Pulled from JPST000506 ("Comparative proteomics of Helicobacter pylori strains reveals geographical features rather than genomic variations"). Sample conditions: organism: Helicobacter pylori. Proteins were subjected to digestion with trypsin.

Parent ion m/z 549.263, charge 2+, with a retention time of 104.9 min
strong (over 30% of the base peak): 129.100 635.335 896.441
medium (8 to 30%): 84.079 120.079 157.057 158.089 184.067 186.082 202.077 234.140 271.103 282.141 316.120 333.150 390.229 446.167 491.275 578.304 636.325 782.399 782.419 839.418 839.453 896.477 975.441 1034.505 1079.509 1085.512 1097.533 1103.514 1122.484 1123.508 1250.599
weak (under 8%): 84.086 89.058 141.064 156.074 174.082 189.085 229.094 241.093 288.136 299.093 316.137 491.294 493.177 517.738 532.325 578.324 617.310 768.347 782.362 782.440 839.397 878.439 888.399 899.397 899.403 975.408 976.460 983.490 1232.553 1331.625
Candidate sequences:
1) [Carbamidomethyl]-GSGGFGSTGVSK (confidence 80%)
Neutral mass: 1096.511 Da
Peak assignments:
* 896.441 = y10
* 635.335 = y7
* 129.100 = y1-H2O
* 202.077 = b2
* 234.140 = y2
* 839.418 = y9
* 782.399 = y8
* 120.079 = Imm-F
* 184.067 = b2-H2O
* 390.229 = y4
* 316.120 = b4
* 491.275 = y5
* 84.079 = Imm-K-NH3
* 983.490 = y11
* 617.310 = y7-H2O
* 241.093 = b3-H2O
* 578.324 = y6
* 878.439 = y10-H2O